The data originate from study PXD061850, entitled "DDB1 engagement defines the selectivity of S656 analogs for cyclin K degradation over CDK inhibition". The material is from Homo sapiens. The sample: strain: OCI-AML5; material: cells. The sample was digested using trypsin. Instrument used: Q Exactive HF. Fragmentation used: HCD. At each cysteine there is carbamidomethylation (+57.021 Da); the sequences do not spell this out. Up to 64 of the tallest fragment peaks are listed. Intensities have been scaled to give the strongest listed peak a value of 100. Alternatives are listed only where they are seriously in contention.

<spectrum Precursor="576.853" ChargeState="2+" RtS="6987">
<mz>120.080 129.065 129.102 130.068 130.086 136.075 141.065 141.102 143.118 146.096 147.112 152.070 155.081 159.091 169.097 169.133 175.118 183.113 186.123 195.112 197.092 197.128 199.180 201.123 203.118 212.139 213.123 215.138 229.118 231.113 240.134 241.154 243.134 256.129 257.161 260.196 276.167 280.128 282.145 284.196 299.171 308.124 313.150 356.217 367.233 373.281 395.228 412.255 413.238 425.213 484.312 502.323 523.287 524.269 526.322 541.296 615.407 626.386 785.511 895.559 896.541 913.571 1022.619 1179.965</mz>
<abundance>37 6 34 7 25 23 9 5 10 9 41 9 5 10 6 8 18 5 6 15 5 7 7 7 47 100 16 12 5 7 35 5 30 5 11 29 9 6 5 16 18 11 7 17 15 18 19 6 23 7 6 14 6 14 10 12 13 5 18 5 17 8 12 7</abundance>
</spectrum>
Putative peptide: (+26.02)-NVQGIIEILK
Est. probability: 0.90
Other possibilities: none in contention
Mods: an acetaldehyde adduct on the N-terminus; Calculated monoisotopic mass: 1151.6914 Da; Protein match: Leucine-rich PPR motif-containing protein, mitochondrial (LRPPRC, P42704); Neutral mass: 1151.691 Da; Order not fixed by the main ion series: none
Fragment assignments:
129.102,y1-H2O
130.086,y1-NH3
141.065,b1
147.112,y1
212.139,a2
240.134,b2
260.196,y2
284.196,GII internal
299.171,QGI internal
356.217,IIE internal
373.281,y3
412.255,QGII internal
413.238,GIIE internal
425.213,b4
484.312,y4-H2O
502.323,y4
615.407,y5
785.511,y7
895.559,y8-H2O
896.541,y8-NH3
913.571,y8